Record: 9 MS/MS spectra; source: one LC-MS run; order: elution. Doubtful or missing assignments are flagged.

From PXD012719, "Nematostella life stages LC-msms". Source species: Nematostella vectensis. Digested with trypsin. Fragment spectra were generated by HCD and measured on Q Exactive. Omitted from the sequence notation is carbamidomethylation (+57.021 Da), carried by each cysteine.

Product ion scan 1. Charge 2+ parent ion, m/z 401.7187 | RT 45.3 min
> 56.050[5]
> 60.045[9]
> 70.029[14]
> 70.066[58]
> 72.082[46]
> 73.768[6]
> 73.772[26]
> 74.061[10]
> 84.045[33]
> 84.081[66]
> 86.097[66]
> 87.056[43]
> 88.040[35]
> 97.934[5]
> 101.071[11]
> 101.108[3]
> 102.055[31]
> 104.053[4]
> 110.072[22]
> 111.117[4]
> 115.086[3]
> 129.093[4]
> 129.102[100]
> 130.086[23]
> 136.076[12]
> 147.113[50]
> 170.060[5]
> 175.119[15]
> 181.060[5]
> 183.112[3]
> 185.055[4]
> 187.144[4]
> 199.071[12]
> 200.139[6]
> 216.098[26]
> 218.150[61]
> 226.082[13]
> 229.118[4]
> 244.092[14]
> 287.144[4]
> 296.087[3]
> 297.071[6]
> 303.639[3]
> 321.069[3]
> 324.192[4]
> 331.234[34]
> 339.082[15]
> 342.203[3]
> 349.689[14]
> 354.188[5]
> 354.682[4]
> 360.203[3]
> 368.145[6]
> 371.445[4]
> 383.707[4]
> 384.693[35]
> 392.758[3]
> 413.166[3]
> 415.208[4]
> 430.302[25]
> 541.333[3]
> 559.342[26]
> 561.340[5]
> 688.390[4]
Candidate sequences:
  NEEVLAK (prob. 0.95)
Share of listed intensity explained: 63%
Bonds covered: 6 of 6
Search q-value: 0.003
What each peak is: imm(V) (72.08); imm(E-H2O) (84.05); imm(K-NH3) (84.08); imm(L/I) (86.10); a1+ (87.06); imm(K) (101.11); imm(E) (102.06); y1-H2O+ (129.10); y1-NH3+ (130.09); y1+ (147.11); y2-H2O+ (200.14); a2+ (216.10); y2+ (218.15); b2-H2O+ (226.08); b2+ (244.09); int. EVL-H2O (324.19); y3+ (331.23); int. EVL (342.20); y4+ (430.30); y5-H2O+ (541.33); y5+ (559.34); y6+ (688.39)

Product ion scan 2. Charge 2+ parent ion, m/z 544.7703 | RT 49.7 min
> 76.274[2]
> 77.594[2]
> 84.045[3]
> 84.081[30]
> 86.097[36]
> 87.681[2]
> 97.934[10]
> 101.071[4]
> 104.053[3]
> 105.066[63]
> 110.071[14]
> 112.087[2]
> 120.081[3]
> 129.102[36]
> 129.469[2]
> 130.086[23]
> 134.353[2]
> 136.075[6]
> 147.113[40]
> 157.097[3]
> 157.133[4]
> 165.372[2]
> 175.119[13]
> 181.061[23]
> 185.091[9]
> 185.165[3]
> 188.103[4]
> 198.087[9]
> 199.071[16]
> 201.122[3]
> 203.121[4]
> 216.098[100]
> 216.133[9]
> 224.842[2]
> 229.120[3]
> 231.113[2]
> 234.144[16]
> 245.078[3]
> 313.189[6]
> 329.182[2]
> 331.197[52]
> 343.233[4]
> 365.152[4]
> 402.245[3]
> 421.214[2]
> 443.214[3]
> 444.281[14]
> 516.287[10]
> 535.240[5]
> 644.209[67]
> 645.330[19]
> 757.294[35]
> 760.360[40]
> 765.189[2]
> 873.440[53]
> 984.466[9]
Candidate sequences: no reliable match

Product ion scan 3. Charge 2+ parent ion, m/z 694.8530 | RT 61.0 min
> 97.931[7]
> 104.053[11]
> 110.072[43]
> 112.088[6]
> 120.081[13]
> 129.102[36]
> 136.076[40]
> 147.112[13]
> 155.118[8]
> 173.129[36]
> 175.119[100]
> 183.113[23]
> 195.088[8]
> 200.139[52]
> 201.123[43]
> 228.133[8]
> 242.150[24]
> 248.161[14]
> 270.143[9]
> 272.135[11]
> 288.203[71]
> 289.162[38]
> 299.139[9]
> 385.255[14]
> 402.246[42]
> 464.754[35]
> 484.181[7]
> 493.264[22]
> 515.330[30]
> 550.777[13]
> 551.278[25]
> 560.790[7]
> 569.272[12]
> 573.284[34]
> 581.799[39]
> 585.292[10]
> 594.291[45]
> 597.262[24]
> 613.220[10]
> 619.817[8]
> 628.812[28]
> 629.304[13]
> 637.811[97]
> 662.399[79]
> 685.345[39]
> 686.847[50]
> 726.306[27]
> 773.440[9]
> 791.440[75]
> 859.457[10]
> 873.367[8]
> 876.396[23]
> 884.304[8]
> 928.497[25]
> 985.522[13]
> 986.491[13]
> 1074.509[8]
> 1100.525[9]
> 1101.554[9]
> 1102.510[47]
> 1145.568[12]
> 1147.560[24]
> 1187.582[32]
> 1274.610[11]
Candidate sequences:
  QILSAESEELNR (prob. 0.70)
What each peak is: imm(R-NH3) (112.09); y1+ (175.12); b2+ (242.15); y2-NH3+ (272.14); y2+ (289.16); y3+ (402.25); y10+ (1147.56)

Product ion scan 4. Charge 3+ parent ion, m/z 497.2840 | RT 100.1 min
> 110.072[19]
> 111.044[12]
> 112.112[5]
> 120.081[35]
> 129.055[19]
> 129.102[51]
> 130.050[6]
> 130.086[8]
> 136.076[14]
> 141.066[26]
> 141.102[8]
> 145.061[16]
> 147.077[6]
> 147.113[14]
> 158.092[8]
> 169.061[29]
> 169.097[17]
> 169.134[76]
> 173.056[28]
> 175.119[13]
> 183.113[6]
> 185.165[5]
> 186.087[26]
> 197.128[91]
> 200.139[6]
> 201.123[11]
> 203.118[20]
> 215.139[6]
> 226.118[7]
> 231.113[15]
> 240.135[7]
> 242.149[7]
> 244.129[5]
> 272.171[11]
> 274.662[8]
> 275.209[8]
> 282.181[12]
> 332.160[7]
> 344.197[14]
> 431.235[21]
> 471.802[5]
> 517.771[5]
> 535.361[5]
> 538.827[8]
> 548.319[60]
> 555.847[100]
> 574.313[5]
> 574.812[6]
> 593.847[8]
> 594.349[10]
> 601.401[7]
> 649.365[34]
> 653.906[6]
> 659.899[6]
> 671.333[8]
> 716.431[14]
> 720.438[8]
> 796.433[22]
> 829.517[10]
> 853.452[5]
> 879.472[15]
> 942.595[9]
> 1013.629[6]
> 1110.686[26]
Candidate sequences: unknown

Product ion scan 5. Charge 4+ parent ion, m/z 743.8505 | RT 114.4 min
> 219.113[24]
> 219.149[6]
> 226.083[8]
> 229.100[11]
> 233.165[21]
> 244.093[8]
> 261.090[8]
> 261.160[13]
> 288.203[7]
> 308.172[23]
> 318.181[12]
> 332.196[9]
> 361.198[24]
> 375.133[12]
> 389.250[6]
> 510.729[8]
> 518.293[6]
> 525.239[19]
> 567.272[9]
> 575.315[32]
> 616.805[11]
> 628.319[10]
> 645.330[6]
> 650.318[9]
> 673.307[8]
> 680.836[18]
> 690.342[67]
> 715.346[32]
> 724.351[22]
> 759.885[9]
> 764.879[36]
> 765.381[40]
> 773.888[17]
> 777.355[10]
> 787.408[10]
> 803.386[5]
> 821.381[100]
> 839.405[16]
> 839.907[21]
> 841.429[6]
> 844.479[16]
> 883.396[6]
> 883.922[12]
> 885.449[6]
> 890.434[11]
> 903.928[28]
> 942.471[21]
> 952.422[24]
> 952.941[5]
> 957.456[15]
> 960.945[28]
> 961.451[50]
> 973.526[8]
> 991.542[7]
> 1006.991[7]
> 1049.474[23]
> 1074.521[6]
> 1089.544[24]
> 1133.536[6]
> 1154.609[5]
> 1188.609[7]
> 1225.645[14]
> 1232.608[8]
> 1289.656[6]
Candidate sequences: unidentified

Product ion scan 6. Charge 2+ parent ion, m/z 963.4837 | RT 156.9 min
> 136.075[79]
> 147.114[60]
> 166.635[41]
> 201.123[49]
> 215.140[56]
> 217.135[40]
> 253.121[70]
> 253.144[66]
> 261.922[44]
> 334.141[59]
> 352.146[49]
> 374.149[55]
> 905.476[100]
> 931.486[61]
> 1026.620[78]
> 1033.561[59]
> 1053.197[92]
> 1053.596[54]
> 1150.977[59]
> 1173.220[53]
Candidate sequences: unknown

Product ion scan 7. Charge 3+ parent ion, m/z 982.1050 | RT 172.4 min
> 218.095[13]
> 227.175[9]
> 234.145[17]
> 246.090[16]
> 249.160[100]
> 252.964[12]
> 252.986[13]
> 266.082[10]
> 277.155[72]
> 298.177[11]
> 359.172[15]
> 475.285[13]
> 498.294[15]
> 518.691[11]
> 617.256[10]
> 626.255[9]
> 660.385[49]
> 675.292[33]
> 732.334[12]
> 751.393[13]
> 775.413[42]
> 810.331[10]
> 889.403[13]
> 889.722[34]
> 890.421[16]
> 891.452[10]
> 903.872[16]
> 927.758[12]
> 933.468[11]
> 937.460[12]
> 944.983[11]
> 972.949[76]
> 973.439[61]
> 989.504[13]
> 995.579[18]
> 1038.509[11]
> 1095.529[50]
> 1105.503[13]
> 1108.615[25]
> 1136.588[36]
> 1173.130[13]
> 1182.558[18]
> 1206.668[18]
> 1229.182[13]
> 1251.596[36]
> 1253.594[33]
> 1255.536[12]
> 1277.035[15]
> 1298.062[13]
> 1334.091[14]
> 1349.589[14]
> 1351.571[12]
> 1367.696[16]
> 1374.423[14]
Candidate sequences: no confident match

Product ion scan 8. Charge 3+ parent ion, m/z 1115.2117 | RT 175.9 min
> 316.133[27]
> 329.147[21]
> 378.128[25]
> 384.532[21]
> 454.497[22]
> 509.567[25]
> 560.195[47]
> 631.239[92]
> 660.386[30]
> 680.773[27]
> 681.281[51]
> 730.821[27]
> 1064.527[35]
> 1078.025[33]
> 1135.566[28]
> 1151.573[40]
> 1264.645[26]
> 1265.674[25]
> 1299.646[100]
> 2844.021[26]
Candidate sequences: unidentified

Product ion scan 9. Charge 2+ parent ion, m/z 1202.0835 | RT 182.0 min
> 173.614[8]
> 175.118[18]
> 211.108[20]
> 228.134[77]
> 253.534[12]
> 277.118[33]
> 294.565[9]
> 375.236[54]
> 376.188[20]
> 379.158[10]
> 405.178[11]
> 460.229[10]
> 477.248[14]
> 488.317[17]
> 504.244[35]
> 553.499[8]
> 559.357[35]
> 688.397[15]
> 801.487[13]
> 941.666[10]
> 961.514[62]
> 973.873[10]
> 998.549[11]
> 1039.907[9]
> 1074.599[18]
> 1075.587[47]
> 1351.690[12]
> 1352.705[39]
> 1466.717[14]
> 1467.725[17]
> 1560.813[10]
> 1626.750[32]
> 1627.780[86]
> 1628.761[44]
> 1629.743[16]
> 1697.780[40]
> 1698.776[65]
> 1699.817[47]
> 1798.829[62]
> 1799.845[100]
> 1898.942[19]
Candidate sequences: unassigned